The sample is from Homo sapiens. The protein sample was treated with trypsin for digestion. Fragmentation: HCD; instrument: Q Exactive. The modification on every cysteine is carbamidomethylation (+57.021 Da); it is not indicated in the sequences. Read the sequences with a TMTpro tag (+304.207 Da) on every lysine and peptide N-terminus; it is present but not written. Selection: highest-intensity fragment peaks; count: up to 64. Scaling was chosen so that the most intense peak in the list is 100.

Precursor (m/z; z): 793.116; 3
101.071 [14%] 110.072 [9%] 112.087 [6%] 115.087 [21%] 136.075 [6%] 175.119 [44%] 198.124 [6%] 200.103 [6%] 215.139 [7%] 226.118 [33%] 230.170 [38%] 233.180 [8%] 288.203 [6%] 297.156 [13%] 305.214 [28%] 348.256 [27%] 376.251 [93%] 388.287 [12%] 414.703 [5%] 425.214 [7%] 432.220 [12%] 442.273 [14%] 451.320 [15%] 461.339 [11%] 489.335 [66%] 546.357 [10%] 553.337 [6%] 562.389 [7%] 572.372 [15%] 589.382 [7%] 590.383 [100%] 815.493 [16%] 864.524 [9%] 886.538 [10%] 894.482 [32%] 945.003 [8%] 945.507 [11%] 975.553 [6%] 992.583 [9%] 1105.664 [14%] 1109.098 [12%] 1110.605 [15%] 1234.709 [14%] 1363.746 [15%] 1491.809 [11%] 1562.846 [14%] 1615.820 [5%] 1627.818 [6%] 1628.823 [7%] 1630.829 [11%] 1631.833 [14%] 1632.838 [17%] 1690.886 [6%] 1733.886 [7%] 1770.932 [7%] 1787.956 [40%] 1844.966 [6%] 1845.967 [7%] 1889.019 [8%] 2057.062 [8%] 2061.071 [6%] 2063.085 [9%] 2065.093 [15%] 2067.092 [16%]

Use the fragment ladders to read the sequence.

With a charge of 3+, the precursor at m/z 793.116 amounts to 2376.326 Da as a neutral molecule.

y series, C-terminal end first, starting from the mass of water plus a proton (19.018):
y1 175.119: +156.101 = R
y3 432.220: +257.101 = a gap (could be A + W, or C(+57.02) + P, or E + Q, in either order)
y4 864.524: +432.304 = K(+304.21)
y5 992.583: +128.059 = Q
y6 1105.664: +113.081 = L/I
y7 1234.709: +129.045 = E
y8 1363.746: +129.037 = E
y9 1491.809: +128.063 = Q
y10 1562.846: +71.037 = A
y12 1787.956: +225.110 = a gap (could be P + Q, in either order)
y13 1889.019: +101.063 = T
The last y ion falls 488.31 short of MH+, which corresponds to a gap (could be A + L/I, after taking off the terminal +304.21, in either order)

b-ion ladder, read starting at the N-terminus, from a single proton (1.007):
b1 376.251: +375.244 = A with the terminal +304.21
b2 489.335: +113.084 = L/I
b3 590.383: +101.048 = T
b5 815.493: +225.110 = a gap (could be P + Q, in either order)
b6 886.538: +71.045 = A

Putting the steps together: ALT[225.110 Da]AQEELQK[257.101 Da]R. This is not a full sequence. L stands for leucine or isoleucine, which have the same mass.

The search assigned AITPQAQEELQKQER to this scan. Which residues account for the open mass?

Gap 225.110 -> PQ (225.111)
Gap 257.101 -> QE (257.101)
The whole peptide comes to 2376.326 Da, against 2376.326 measured.

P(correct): 99%
What each peak is: 101.071 [immonium Q]; 112.087 [immonium R-NH3]; 175.119 [y1]; 198.124 [int(PQ-CO)]; 200.103 [int(QA)]; 215.139 [int(IT)]; 226.118 [int(PQ)]; 297.156 [int(PQA)]; 305.214 [whole tag]; 348.256 [a1]; 376.251 [b1]; 425.214 [int(PQAQ)]; 432.220 [y3]; 461.339 [a2]; 489.335 [b2]; 553.337 [y6++]; 562.389 [a3]; 572.372 [b3-H2O]; 590.383 [b3]; 815.493 [b5]; 864.524 [y4]; 886.538 [b6]; 894.482 [y12++]; 945.003 [y13++]; 945.507 [y13++ isotope]; 975.553 [y5-NH3]; 992.583 [y5]; 1105.664 [y6]; 1234.709 [y7]; 1363.746 [y8]; 1491.809 [y9]; 1562.846 [y10]; 1770.932 [y12-NH3]; 1787.956 [y12]; 1889.019 [y13]